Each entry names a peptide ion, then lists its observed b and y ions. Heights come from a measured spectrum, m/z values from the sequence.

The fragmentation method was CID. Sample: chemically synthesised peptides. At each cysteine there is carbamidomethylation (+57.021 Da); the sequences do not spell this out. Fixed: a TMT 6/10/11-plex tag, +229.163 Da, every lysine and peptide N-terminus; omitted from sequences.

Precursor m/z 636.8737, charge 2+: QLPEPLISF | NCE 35
| 253.118 | 405 | "y2+",
| 358.229 | 51 | "b1+",
| 366.202 | 51 | "y3+",
| 471.313 | 367 | "b2+",
| 479.286 | 13 | "y4+",
| 576.339 | 316 | "y5+",
| 697.408 | 405 | "b4+",
| 802.435 | 89 | "y7+",
| 907.545 | 341 | "b6+",
| 1020.629 | 999 | "b7+",
| 1107.661 | 13 | "b8+"

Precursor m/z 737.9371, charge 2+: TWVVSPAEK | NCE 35
| 331.218 | 240 | "b1+",
| 376.276 | 320 | "y1+",
| 430.258 | 20 | "y6++",
| 505.318 | 130 | "y2+",
| 517.297 | 500 | "b2+",
| 572.832 | 30 | "y8++",
| 576.355 | 70 | "y3+",
| 616.366 | 859 | "b3+",
| 673.408 | 999 | "y4+",
| 715.434 | 809 | "b4+",
| 760.440 | 919 | "y5+",
| 802.466 | 529 | "b5+",
| 859.509 | 809 | "y6+",
| 958.577 | 360 | "y7+",
| 970.556 | 60 | "b7+",
| 1099.599 | 160 | "b8+",
| 1144.656 | 310 | "y8+"

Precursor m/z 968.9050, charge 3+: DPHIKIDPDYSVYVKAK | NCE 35
| 345.197 | 259 | "b1+",
| 376.276 | 148 | "y1+",
| 447.313 | 74 | "y2+",
| 525.329 | 74 | "b5++",
| 533.855 | 74 | "y5++",
| 579.309 | 74 | "b3+",
| 639.385 | 999 | "b7++",
| 692.393 | 111 | "b4+",
| 708.437 | 518 | "y8++",
| 745.424 | 148 | "b9++",
| 765.950 | 37 | "y9++",
| 804.571 | 185 | "y3+",
| 814.477 | 962 | "y10++",
| 870.472 | 37 | "b11++",
| 871.990 | 111 | "y11++",
| 903.639 | 185 | "y4+",
| 920.006 | 74 | "b12++",
| 928.532 | 185 | "y12++",
| 1001.538 | 37 | "b13++",
| 1049.651 | 37 | "b5+",
| 1051.072 | 74 | "b14++",
| 1066.703 | 185 | "y5+",
| 1107.161 | 185 | "y13++",
| 1162.735 | 37 | "b6+",
| 1163.703 | 74 | "y14++",
| 1165.771 | 74 | "y6+",
| 1229.701 | 37 | "b15++",
| 1252.803 | 74 | "y7+",
| 1265.220 | 74 | "b16++",
| 1277.762 | 444 | "b7+",
| 1280.759 | 629 | "y16++",
| 1374.815 | 296 | "b8+",
| 1415.866 | 148 | "y8+",
| 1489.842 | 74 | "b9+",
| 1627.946 | 444 | "y10+"

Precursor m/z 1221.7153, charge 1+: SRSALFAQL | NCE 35
| 473.303 | 129 | "b2+",
| 560.335 | 64 | "b3+",
| 591.350 | 11 | "y5+",
| 631.372 | 64 | "b4+",
| 744.457 | 129 | "b5+",
| 891.525 | 236 | "b6+",
| 905.520 | 150 | "y8+",
| 962.562 | 473 | "b7+",
| 1090.621 | 999 | "b8+"

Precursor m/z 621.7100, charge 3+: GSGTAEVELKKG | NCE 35
| 287.192 | 87 | "b1+",
| 374.224 | 130 | "b2+",
| 395.781 | 174 | "y3++",
| 431.245 | 87 | "b3+",
| 433.297 | 391 | "y2+",
| 452.323 | 912 | "y4++",
| 516.845 | 261 | "y5++",
| 532.293 | 261 | "b4+",
| 566.379 | 912 | "y6++",
| 603.330 | 521 | "b5+",
| 630.900 | 87 | "y7++",
| 666.419 | 217 | "y8++",
| 715.916 | 695 | "b10++",
| 716.942 | 261 | "y9++",
| 732.373 | 999 | "b6+",
| 745.453 | 391 | "y10++",
| 788.969 | 391 | "y11++",
| 790.555 | 304 | "y3+",
| 831.441 | 434 | "b7+",
| 903.639 | 217 | "y4+",
| 960.484 | 565 | "b8+",
| 1032.682 | 174 | "y5+",
| 1073.568 | 87 | "b9+",
| 1131.750 | 87 | "y6+"